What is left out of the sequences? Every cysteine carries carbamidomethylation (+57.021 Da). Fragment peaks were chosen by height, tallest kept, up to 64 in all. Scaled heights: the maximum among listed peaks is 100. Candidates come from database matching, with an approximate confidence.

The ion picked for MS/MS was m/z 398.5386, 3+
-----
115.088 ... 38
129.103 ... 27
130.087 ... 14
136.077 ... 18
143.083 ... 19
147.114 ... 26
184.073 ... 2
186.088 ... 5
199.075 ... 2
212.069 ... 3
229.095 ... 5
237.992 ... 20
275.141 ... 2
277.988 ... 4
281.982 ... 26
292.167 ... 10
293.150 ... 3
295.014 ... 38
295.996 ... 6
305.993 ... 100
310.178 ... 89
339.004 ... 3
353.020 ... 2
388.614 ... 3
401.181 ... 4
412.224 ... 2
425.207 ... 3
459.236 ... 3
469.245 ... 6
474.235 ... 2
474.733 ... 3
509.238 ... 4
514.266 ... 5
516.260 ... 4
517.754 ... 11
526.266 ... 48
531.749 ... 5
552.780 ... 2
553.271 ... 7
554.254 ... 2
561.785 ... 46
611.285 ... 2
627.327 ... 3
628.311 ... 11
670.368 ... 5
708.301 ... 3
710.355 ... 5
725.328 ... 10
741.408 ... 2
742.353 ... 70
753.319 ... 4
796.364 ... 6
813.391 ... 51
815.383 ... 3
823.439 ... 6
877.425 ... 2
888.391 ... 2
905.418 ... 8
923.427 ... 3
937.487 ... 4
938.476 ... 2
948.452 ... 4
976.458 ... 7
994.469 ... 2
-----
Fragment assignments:
y1 147.114
y2 310.178
y3 425.207
y4 554.254
y5 710.355
y6 823.439
y6²⁺ 412.224
y7 937.487
y7²⁺ 469.245
y8²⁺ 526.266
y9²⁺ 561.785
b2 143.083
y1-H2O 129.103
y1-NH3 130.087
y2-H2O 292.167
y2-NH3 293.150
y8-NH3²⁺ 517.754
y9-H2O²⁺ 552.780
y9-NH3²⁺ 553.271
a2 115.088
AN internal 186.088
NN internal 229.095
RED internal 401.181
LRED internal 514.266
imm(Y) 136.077
Leading candidate: AANNLREDYK (0.99)
Molecular formula: C50H80N16O18
Calculated mass: 1192.5836 Da
Precursor mass error: +8.6 ppm
Intensity explained: 48%
Cleavages seen: 9 of 9
Order taken from the database: none

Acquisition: Material from Homo sapiens was analysed. Ions fragmented via HCD.